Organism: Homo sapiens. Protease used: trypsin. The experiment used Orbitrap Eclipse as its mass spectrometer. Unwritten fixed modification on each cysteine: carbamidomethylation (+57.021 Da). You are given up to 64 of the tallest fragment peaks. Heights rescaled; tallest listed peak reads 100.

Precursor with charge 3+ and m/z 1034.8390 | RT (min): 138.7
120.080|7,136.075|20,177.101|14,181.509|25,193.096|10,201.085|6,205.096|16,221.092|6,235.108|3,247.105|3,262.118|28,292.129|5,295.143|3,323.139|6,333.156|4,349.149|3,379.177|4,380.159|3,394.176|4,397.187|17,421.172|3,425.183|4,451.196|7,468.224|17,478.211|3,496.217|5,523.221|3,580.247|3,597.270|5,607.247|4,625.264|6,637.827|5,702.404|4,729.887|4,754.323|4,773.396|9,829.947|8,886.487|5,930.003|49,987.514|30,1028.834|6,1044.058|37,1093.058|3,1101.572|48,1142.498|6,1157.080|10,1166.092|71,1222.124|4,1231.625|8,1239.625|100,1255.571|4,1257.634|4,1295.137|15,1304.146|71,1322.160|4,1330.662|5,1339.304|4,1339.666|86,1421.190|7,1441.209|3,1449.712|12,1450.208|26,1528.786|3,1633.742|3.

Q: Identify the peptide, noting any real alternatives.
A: GFGYAEFEDLDSLLSALSLNEESLGNRR
Reliability: very high, 99%

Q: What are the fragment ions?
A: y22++ = 1239.625, y24++ = 1339.666, y21++ = 1166.092, y23++ = 1304.146, y17++ = 930.003, y20++ = 1101.572, y19++ = 1044.058, y18++ = 987.514, b3 = 262.118, y26++ 13C = 1450.208, Y immonium = 136.075, a5 = 468.224, a4 = 397.187, b2 = 205.096, y23-H2O++ = 1295.137, a2 = 177.101, y26++ = 1449.712, y21-H2O++ = 1157.080, internal-GY-CO = 193.096, y14++ = 773.396, y15++ = 829.947, y25++ = 1421.190, F immonium = 120.080, b6 = 625.264, internal-GY = 221.092, parent-H2O+++ = 1028.834, internal-AE = 201.085, y11++ = 637.827, internal-GYA = 292.129, y16++ = 886.487, a6 = 597.270, b5 = 496.217, y24-H2O++ = 1330.662, y13++ = 729.887, b4 = 425.183, b6-H2O = 607.247, y6 = 702.404, b7-H2O = 754.323, internal-GYAE = 421.172, y20-NH3++ = 1093.058, b5-H2O = 478.211, internal-YA = 235.108, y14-NH3 = 1528.786, y26-NH3++ = 1441.209